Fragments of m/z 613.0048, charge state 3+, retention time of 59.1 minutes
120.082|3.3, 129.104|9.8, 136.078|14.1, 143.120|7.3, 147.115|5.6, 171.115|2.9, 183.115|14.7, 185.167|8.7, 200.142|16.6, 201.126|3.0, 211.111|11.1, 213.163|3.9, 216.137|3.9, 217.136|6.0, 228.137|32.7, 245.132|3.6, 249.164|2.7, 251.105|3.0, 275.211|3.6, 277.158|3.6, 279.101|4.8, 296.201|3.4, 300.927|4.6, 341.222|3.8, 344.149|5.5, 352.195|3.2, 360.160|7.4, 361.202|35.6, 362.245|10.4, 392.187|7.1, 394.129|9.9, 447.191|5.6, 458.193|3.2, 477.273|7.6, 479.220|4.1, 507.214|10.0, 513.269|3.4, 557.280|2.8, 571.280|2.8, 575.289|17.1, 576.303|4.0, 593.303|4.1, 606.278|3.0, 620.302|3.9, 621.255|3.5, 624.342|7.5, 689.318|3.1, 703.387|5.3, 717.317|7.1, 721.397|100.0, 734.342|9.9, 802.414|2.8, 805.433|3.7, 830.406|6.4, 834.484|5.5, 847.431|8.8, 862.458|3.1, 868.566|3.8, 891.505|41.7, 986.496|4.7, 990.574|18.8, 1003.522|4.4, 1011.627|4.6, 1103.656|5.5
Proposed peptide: LNLDDYLVGIPFDSKK - firm, 99%
Modifications: none
Error: +14.0 ppm
Bond coverage: 14 of 15
From protein: DUF3013 family protein (RAK27_05055, A0AAW9K0F6)
Species: Carnobacterium maltaromaticum
Neutral mass: 1835.993 Da
Residues the ladder does not order: none
Ion assignments: 120.082 = immonium F | 129.104 = y1-H2O | 136.078 = immonium Y | 143.120 = int GI-CO | 147.115 = y1 | 171.115 = int GI | 185.167 = int LV-CO | 200.142 = a2 | 211.111 = b2-NH3 | 213.163 = int LV | 216.137 = int SK | 217.136 = int PF-CO | 228.137 = b2 | 245.132 = int PF | 249.164 = int YL-CO | 251.105 = int DY-CO | 275.211 = y2 | 277.158 = int YL | 279.101 = int DY | 341.222 = b3 | 344.149 = int LDD | 352.195 = y6-H2O^2+ | 360.160 = int PFD | 361.202 = y6^2+ | 362.245 = y3 | 392.187 = int DYL | 394.129 = int DDY | 447.191 = int PFDS | 458.193 = int NLDD | 477.273 = y4 | 507.214 = int LDDY | 571.280 = b5 | 575.289 = int PFDSK | 624.342 = y5 | 703.387 = y6-H2O | 717.317 = b6-NH3 | 721.397 = y6 | 734.342 = b6 | 805.433 = y14^2+ | 830.406 = b7-NH3 | 834.484 = y7 | 847.431 = b7 | 862.458 = y15^2+ | 891.505 = y8 | 986.496 = b9-NH3 | 990.574 = y9 | 1003.522 = b9 | 1103.656 = y10

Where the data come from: Digest: trypsin. Mass spectrometer Q Exactive HF-X, fragmentation HCD.